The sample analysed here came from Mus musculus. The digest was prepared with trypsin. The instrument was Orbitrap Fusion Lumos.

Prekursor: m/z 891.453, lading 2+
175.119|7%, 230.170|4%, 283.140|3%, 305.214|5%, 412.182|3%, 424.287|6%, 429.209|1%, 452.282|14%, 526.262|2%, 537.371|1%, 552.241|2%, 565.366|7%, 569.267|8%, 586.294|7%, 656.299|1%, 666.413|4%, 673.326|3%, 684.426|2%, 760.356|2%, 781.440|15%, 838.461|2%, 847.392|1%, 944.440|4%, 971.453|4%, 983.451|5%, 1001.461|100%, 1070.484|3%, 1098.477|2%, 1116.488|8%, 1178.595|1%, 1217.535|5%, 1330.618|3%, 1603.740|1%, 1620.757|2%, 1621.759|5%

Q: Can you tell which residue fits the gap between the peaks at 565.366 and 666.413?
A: The interval measures 101.047 and matches threonine (T), residue mass 101.048.

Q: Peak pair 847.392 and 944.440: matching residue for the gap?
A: Here the gap is 97.048, a match for proline (P) with its residue mass of 97.053.

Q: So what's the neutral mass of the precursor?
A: First m/z − 1.00728, then × 2: 1780.891 Da.

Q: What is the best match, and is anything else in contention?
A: (tmtpro)-FLTN(deam)GPSSSPGQER
Estimated probability: 0.99
Close rivals: nothing close

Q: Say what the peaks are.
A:
1001.46 → y10
781.44 → b4
452.28 → b1
1116.49 → y11
569.27 → y5-NH3
586.29 → y5
175.12 → y1
565.37 → b2
424.29 → a1
983.45 → y10-H2O
305.21 → cleaved tag
1217.54 → y12
944.44 → y9
666.41 → b3
412.18 → int(PGQE)
1330.62 → y13
673.33 → y6
283.14 → int(PGQ)
1098.48 → y11-H2O
760.36 → y7
838.46 → b5
656.30 → y6-NH3
537.37 → a2
1178.60 → b9-H2O
847.39 → y8

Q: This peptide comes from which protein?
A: Myosin-14 (Myh14, Q6URW6), residues 333 to 346.

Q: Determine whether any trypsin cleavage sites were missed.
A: None present.

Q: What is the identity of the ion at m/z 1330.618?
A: Peak at m/z 1330.618, assigned y13: the last 13 residues (LTNGPSSSPGQER), charge 1+.